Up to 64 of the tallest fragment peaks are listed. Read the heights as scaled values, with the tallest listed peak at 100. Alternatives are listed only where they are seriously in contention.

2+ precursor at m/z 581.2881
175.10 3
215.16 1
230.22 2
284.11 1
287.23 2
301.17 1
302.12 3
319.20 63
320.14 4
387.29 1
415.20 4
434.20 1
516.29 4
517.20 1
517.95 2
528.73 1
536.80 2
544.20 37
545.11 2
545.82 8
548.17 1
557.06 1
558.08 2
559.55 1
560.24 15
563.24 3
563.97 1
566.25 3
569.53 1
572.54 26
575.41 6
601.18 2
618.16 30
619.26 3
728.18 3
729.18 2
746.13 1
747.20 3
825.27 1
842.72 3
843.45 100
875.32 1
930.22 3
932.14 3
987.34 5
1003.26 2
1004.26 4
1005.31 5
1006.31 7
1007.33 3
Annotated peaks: y1+ +R (175.10) | y3+ +SG (319.20) | y6+ +PSD (618.16) | y7+ +E (747.20) | b2+ +[TMT6plex]-GQ (415.20) | b3+ +E (544.20) | b5+ +PS (728.18) | b6+ +D (843.45) | b7+ +S (930.22) | b8+ +G (987.34) | y3-NH3+ (302.12) | a3+ (516.29) | prec-H2O++ (572.54) | b3+ iso1 (545.11) | y6+ iso1 (619.26)
Peptide candidates:
1) [TMT6plex]-GQEPSDSGR - 99%
Modifications: a TMT 6/10/11-plex tag on the N-terminus; Formula: C43[13C]4H77N14[15N]O19; Calculated mass: 1160.5625 Da; Mass error: -0.7 ppm; Intensity explained: 75%; Organism: Mus musculus; Precursor neutral mass: 1160.562 Da; Order not shown by the fragments: G1-Q2, P4-S5

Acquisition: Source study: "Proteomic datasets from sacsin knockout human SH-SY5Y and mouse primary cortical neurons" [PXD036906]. The specimen is from Mus musculus. Cleavage enzyme: trypsin. For these spectra the fragmentation method was CID. Expect fragment mass errors of up to 0.5 m/z.